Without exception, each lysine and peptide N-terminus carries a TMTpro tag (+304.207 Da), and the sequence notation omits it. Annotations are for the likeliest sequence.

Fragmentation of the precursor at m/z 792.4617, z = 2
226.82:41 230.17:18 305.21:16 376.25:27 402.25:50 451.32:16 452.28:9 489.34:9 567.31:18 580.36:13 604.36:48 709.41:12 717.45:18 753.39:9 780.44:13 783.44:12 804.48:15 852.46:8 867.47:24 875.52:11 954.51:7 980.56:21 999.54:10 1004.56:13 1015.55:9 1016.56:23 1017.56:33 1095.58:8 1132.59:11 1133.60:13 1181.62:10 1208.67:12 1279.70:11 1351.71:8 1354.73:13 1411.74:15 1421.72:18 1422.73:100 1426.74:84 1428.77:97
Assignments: y1 +K 451.32; y2 +E 580.36; y3 +E 709.41; y4 +A 780.44; y5 +S 867.47; y6 +L 980.56; y7 +D 1095.58; y8 +L 1208.67; b1 +A 376.25; b2 +L 489.34; b3 +D 604.36; b4 +L 717.45; b5 +S 804.48; b6 +A 875.52; b7 +E 1004.56; b8 +E 1133.60; whole tag 305.21
Potential peptides:
1) ALDLSAEEK, probability 99%
Calculated monoisotopic mass: 1582.9063 Da; Mass error: +1.6 ppm; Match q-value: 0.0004; Precursor neutral mass: 1582.909 Da; Order taken from the database: none

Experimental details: The peptides come from proteins digested with trypsin. The instrument was Orbitrap Fusion Lumos.